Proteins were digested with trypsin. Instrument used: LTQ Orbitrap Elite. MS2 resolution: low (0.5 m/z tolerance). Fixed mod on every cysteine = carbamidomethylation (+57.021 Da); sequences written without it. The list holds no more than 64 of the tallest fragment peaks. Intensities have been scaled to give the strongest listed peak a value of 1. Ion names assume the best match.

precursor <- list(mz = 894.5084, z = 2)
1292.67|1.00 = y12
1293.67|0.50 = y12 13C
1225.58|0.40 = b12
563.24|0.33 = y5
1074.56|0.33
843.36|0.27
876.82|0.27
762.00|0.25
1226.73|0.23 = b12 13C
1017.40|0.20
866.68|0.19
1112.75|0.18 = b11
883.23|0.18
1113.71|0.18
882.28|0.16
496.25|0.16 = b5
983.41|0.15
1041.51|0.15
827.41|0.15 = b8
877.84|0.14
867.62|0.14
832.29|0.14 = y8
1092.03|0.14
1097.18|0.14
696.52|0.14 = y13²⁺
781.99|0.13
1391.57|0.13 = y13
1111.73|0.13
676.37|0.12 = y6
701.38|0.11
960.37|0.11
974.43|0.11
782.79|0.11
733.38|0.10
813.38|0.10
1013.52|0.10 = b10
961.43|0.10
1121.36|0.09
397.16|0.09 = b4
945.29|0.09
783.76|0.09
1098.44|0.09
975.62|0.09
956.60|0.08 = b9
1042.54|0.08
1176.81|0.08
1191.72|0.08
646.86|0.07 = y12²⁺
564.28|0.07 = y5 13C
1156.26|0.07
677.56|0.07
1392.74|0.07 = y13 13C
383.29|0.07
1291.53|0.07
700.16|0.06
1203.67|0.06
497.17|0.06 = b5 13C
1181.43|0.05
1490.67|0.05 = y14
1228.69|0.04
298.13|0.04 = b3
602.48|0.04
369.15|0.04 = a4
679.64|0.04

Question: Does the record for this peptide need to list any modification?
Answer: Yes, this peptide has a SILAC label on K17.

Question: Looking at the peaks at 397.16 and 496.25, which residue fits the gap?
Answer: For a gap of 99.09, the match is valine (V), with residue mass 99.07.

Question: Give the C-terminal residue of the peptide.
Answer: K (lysine).

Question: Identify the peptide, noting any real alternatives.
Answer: ALIVVPYAEGVIPDEAK(+4) - 99%

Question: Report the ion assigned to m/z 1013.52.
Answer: mz=1013.52; ion=b10; description=the first 10 residues (ALIVVPYAEG), charge 1+